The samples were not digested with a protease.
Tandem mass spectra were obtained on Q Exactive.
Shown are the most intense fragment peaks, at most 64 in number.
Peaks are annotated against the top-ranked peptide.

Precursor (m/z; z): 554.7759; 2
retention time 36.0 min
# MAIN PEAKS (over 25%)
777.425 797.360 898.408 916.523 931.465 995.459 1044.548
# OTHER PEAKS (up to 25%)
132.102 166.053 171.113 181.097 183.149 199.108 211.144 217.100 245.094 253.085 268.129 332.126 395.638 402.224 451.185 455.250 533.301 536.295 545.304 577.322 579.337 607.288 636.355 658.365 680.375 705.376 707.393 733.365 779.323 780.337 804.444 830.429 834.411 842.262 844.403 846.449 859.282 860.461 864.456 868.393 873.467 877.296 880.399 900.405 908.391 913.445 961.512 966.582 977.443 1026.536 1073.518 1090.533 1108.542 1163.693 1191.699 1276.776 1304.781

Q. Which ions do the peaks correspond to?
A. 132.102 [y1]; 181.097 [b2-CH4SO]; 217.100 [a2]; 245.094 [b2]; 268.129 [b3-CH4SO]; 332.126 [b3]; 533.301 [y5]; 680.375 [y6]; 777.425 [y7]; 846.449 [y8-H2O]; 864.456 [y8]; 913.445 [b9-CH4SO]; 961.512 [y9]; 977.443 [b9]; 1108.542 [precursor]

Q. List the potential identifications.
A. M[Oxidation]PSPFRSSAL (secure)

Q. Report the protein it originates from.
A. Protein ITPRID2 (ITPRID2, P28290), residues 1038 to 1047.

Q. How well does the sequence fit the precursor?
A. Using the theoretical m/z of 554.7764, one obtains an error of -0.9 ppm.

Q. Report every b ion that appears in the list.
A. b2, b3 and b9.